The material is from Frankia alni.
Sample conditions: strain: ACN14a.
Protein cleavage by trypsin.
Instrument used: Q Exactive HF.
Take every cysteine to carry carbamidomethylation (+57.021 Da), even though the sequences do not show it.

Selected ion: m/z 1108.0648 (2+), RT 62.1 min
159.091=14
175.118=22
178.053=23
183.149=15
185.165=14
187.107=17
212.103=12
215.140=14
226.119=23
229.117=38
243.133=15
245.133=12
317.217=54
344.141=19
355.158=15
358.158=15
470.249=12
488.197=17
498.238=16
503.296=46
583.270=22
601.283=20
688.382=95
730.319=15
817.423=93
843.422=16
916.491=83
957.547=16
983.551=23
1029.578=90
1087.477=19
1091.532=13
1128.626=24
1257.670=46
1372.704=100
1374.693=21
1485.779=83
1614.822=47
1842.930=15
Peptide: GSVEDLELDEVLVEGQWGIK
P(correct): 0.99
Mods: none | Formula: C98H155N23O35 | Monoisotopic mass: 2214.1056 Da | Precursor error: +4.3 ppm | Intensity explained: 83% | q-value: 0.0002 | Taxon: Frankia alni | Order not shown by the fragments: G1-E4, G15-Q16, G18-K20
Annotation:
imm(W) 159.091
internal SV 187.107
internal LE-CO 215.140
b3-H2O 226.119
internal VE 229.117
internal LE 243.133
y3 317.217
b4-H2O 355.158
internal EDL 358.158
b5 488.197
y4 503.296
b6-H2O 583.270
b6 601.283
y6 688.382
b7 730.319
y7 817.423
b8 843.422
y8 916.491
y9 1029.578
b10 1087.477
y10 1128.626
y11 1257.670
y12 1372.704
y13 1485.779
y14 1614.822
y16 1842.930